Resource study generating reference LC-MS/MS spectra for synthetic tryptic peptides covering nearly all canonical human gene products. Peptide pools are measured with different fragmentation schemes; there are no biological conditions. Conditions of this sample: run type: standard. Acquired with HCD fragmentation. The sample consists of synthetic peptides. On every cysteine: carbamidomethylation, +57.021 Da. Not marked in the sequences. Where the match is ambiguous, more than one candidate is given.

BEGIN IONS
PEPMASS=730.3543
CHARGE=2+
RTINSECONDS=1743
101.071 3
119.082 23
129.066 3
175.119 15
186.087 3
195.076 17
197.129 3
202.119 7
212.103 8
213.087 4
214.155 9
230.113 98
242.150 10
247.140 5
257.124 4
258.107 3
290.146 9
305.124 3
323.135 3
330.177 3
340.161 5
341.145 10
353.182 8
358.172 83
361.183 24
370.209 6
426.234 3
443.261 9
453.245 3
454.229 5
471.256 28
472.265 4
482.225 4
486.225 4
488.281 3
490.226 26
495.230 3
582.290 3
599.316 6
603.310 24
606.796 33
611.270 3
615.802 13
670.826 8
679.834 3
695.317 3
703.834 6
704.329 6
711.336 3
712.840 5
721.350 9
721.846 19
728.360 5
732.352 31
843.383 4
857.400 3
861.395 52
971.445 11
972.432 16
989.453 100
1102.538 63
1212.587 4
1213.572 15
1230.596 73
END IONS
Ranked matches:
- TQQIQEELEADR | 99%
Modified residues: none; Chemical formula: C59H98N18O25; Theoretical neutral mass: 1458.6951 Da; Bond coverage: 11 of 11; Neutral mass: 1458.694 Da
Ions assigned:
mz,ion
101.071,immonium Q
175.119,y1
202.119,a2
212.103,b2-H2O
213.087,b2-NH3
214.155,internal QI-CO
230.113,b2
242.150,internal QI
257.124,internal QQ
258.107,internal QE
290.146,y2
330.177,a3
340.161,b3-H2O
341.145,b3-NH3
358.172,b3
361.183,y3
370.209,internal QQI
443.261,a4
453.245,b4-H2O
454.229,b4-NH3
471.256,b4
486.225,y8-H2O++
490.226,y4
495.230,y8++
582.290,b5-NH3
599.316,b5
603.310,y5
606.796,y10-H2O++
615.802,y10++
670.826,y11-H2O++
679.834,y11++
711.336,b6-NH3
721.350,parent-H2O++
721.846,parent-NH3++
728.360,b6
732.352,y6
843.383,y7-H2O
857.400,b7
861.395,y7
971.445,y8-H2O
972.432,y8-NH3
989.453,y8
1102.538,y9
1212.587,y10-H2O
1213.572,y10-NH3
1230.596,y10